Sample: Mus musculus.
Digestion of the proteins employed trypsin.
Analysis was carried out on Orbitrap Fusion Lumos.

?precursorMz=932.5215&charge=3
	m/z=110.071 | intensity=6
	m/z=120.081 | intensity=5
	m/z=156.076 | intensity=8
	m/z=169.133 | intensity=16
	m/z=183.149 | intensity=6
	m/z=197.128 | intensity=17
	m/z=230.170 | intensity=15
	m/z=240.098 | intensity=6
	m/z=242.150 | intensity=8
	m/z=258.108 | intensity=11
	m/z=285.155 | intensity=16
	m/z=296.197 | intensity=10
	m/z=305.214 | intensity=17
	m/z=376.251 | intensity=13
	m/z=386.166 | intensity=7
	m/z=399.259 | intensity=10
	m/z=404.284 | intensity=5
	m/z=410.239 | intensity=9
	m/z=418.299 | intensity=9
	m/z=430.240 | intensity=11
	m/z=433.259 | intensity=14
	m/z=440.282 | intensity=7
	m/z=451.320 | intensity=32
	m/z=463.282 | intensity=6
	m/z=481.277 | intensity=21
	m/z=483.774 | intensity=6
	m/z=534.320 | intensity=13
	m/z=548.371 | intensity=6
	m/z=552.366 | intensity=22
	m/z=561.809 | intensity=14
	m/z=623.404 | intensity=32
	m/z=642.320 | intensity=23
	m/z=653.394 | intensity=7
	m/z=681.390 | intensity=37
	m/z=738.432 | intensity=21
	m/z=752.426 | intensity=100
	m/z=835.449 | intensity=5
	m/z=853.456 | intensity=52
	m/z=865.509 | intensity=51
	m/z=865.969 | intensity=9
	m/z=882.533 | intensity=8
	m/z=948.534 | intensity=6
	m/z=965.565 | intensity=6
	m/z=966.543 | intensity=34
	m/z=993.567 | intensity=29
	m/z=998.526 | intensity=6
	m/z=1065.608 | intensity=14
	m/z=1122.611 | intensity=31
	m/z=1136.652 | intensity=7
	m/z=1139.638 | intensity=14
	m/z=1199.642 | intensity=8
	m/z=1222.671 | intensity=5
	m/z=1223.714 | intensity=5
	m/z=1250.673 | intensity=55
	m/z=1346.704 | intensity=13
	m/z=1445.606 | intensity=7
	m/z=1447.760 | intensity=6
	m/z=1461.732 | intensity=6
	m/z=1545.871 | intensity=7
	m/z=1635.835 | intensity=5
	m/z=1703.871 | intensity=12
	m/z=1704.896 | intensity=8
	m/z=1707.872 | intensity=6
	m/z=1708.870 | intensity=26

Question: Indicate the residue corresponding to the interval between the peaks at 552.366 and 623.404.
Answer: The spacing of 71.038 matches alanine (A), whose residue mass is 71.037.

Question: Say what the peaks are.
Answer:
| m/z | ion |
|---|---|
| 120.081 | imm F |
| 169.133 | internal PV-CO |
| 197.128 | internal PV |
| 240.098 | internal QE-H2O |
| 242.150 | internal LQ |
| 258.108 | internal QE |
| 285.155 | internal VNA |
| 296.197 | internal PVV |
| 305.214 | whole tag |
| 376.251 | b1 |
| 386.166 | internal QEQ |
| 410.239 | internal PVVN |
| 451.320 | y1 |
| 463.282 | b2 |
| 481.277 | internal PVVNA |
| 483.774 | y6++ |
| 534.320 | b3 |
| 552.366 | y2 |
| 623.404 | y3 |
| 653.394 | a4 |
| 681.390 | b4 |
| 738.432 | y4 |
| 752.426 | b5 |
| 835.449 | y5-H2O |
| 853.456 | y5 |
| 865.509 | b6 |
| 948.534 | y6-H2O |
| 966.543 | y6 |
| 993.567 | b7 |
| 1065.608 | y7 |
| 1122.611 | b8 |
| 1136.652 | y8 |
| 1222.671 | a9 |
| 1250.673 | b9 |
| 1545.871 | b12 |

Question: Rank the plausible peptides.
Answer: [TMTpro]-ASAFALQEQPVVNAVIDDATK[TMTpro] (prob. 99%)